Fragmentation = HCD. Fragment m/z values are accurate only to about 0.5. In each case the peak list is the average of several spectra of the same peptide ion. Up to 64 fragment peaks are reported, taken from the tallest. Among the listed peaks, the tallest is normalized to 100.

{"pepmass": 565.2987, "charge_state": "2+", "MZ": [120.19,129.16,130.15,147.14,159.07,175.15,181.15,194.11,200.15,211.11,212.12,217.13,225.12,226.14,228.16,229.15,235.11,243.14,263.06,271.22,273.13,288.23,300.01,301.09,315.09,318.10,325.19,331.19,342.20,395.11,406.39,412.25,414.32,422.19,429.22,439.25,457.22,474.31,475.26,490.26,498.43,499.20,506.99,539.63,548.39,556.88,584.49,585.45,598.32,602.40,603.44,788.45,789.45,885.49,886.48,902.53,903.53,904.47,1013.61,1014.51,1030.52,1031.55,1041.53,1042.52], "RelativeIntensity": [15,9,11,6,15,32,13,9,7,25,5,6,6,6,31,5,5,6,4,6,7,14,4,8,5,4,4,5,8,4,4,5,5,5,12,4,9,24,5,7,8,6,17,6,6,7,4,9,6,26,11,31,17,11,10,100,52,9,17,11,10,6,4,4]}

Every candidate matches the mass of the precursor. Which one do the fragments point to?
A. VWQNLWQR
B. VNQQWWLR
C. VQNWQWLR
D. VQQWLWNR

C fits best.

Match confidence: 0.99
Annotation: immonium W 159.07 | y(1)+ 175.15 | a(2)+ 200.15 | b(2)-NH3+ 211.11 | b(2)+ 228.16 | y(2)-NH3+ 271.22 | y(2)+ 288.23 | b(3)-NH3+ 325.19 | b(3)+ 342.20 | y(3)-NH3+ 457.22 | y(3)+ 474.31 | y(3)+ isotope 475.26 | y(4)+ 602.40 | y(4)+ isotope 603.44 | y(5)+ 788.45 | y(5)+ isotope 789.45 | y(6)-NH3+ 885.49 | y(6)+ 902.53 | y(6)+ isotope 903.53 | y(7)-NH3+ 1013.61 | y(7)-NH3+ isotope 1014.51 | y(7)+ 1030.52 | y(7)+ isotope 1031.55